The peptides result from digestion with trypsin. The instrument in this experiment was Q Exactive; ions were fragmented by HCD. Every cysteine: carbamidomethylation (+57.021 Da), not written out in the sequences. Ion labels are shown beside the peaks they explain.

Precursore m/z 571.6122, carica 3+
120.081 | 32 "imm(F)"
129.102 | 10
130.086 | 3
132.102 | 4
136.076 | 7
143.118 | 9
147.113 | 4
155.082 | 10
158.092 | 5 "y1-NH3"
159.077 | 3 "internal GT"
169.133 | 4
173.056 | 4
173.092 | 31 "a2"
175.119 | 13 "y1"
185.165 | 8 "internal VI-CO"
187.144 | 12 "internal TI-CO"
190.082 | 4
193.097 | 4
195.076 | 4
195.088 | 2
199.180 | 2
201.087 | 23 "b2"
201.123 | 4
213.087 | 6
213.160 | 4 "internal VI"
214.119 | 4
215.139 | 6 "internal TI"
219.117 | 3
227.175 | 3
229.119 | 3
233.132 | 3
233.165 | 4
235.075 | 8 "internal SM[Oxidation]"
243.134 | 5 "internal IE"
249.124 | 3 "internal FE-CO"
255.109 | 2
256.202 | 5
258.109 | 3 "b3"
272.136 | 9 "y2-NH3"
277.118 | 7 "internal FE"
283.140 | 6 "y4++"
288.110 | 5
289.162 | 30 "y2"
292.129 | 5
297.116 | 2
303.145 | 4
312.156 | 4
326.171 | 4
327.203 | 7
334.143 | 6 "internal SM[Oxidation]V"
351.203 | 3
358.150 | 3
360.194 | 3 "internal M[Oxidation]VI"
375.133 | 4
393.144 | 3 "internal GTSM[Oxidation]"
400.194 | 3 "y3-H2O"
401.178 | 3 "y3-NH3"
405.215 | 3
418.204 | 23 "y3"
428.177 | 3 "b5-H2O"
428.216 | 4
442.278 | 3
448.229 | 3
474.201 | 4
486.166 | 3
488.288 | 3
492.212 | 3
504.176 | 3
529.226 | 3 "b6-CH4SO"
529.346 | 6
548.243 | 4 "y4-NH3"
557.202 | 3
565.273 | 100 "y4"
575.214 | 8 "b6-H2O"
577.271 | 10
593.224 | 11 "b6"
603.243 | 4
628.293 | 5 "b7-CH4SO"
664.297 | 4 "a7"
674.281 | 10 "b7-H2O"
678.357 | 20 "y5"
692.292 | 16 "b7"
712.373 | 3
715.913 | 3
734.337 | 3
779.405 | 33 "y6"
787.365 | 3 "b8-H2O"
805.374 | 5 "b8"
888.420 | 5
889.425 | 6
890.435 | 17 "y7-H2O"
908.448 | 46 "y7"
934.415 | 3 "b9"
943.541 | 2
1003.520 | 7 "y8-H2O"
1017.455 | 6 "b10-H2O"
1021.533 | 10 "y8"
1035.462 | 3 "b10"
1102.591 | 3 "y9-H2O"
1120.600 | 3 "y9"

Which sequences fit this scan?
AEGTSM[Oxidation]VIETIFENR (0.99)

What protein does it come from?
UDP-N-acetylglucosamine 1-carboxyvinyltransferase (murA, A3DIN6, Acetivibrio thermocellus), residues 319 to 333.

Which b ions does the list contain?
b2, b3, b6, b7, b8, b9 and b10.

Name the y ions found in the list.
y1, y2, y3, y4, y5, y6, y7, y8 and y9.

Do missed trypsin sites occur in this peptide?
The peptide contains none.